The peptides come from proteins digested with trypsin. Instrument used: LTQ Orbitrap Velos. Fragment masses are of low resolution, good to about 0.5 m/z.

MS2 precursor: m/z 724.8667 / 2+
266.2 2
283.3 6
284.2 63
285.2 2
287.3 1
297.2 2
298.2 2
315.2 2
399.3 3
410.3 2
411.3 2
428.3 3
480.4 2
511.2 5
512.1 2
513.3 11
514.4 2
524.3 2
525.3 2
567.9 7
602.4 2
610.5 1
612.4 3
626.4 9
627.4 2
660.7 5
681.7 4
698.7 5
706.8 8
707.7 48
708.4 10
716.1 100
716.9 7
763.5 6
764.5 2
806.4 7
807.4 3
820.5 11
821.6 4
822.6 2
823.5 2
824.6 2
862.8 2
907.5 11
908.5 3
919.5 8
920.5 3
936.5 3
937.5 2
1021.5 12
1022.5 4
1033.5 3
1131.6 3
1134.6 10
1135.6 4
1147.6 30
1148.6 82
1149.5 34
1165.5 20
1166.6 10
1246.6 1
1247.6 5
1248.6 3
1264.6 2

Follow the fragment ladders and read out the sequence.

At charge 2+, a precursor m/z of 724.8667 gives a neutral mass of 1447.719 Da.

y ions, from the C-terminus, starting at water plus a proton (19.018):
y2 284.2: +265.2 = a gap, perhaps H + K/Q
y3 399.3: +115.1 = D
y4 513.3: +114.0 = N
y5 626.4: +113.1 = L/I
y6 763.5: +137.1 = H
y7 820.5: +57.0 = G
y8 907.5: +87.0 = S
y9 1021.5: +114.0 = N
y10 1134.6: +113.1 = L/I
From the last y ion up to MH+: 314.1 = a gap, perhaps K/Q + W

b ladder from the N-terminus, baseline proton = 1.007:
b2 315.2: +314.2 = a gap, perhaps K/Q + W
b3 428.3: +113.1 = L/I
b(n) 823.5: +395.2 = a gap, not read here
b(n) 936.5: +113.0 = L/I
b(n) 1165.5: +229.0 = a gap, perhaps D + N, or K/Q + T
b(n) 1264.6: +99.1 = V
Mass difference, last b ion to MH+ minus H2O: 166.1 = a gap, not read here

Reading, N- to C-terminus: <gap 314.2>LNSGHLNDV<gap 166.1> (unresolved stretches are given as masses). Read L as L or I.

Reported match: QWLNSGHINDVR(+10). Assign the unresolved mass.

314.2 Da is QW, whose residues add up to 314.138.
166.1 Da is R(+10), whose residues add up to 166.109.
Calculated mass 1447.720 Da; observed 1447.719 Da.

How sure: 0.99
Fragment ions:
* 716.1 = parent-H2O++
* 1148.6 = b10-NH3
* 284.2 = y2
* 1149.5 = b10-NH3 M+1
* 1147.6 = b10-H2O
* 1165.5 = b10
* 1021.5 = y9
* 513.3 = y4
* 820.5 = y7
* 907.5 = y8
* 1166.6 = b10 M+1
* 1134.6 = y10
* 626.4 = y5
* 919.5 = b8-NH3
* 806.4 = b7-NH3
* 567.9 = y10++
* 763.5 = y6
* 1247.6 = b11-NH3
* 511.2 = y9++
* 821.6 = y7 M+1
* 1135.6 = y10 M+1
* 936.5 = b8
* 612.4 = b5-NH3
* 428.3 = b3
* 807.4 = b7-NH3 M+1
* 920.5 = b8-NH3 M+1
* 1033.5 = b9-NH3
* 399.3 = y3
* 1248.6 = b11-NH3 M+1
* 266.2 = y2-H2O
* 823.5 = b7
* 315.2 = b2
* 297.2 = b2-H2O
* 1264.6 = b11
* 524.3 = b4-H2O
* 937.5 = b8 M+1
* 764.5 = y6 M+1
* 411.3 = b3-NH3
* 627.4 = y5 M+1
* 1246.6 = b11-H2O